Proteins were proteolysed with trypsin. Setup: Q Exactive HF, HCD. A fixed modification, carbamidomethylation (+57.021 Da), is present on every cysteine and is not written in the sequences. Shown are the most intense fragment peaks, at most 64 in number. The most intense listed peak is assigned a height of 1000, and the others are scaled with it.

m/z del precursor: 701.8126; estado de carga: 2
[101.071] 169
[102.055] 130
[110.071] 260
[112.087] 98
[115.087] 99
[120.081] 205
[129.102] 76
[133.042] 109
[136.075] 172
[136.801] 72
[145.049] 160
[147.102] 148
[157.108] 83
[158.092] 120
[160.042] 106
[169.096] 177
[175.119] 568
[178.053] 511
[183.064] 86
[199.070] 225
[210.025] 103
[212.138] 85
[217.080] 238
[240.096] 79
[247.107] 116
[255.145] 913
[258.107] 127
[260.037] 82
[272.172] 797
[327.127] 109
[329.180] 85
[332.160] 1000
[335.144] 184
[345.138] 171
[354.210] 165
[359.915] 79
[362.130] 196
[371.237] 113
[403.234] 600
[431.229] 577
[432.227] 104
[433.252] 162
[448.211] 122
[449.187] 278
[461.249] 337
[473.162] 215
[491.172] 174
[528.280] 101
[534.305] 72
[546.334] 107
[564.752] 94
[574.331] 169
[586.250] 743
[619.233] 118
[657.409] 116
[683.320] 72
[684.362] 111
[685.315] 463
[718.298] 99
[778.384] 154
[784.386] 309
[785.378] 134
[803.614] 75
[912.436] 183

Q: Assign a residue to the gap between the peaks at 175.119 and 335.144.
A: The gap equals 160.025 and corresponds to cysteine (C) with carbamidomethylation, which has a residue mass of 160.031.

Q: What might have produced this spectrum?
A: (pyro)-QYSEQVVHNCR
Estimated confidence: 0.99

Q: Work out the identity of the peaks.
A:
101.071 Q immonium
102.055 E immonium
110.071 H immonium
112.087 R-NH3 immonium
133.042 C(cam) immonium
136.075 Y immonium
157.108 y1-H2O
158.092 y1-NH3
175.119 y1
247.107 a2
327.127 internal SEQ-H2O
335.144 y2
345.138 internal SEQ
362.130 b3
448.211 y7-NH3²⁺
449.187 y3
473.162 b4-H2O
491.172 b4
564.752 y9²⁺
586.250 y4
619.233 b5
685.315 y5
718.298 b6
784.386 y6
912.436 y7

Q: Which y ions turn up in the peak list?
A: y1, y2, y3, y4, y5, y6, y7 and y9.

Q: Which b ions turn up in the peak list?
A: b3, b4, b5 and b6.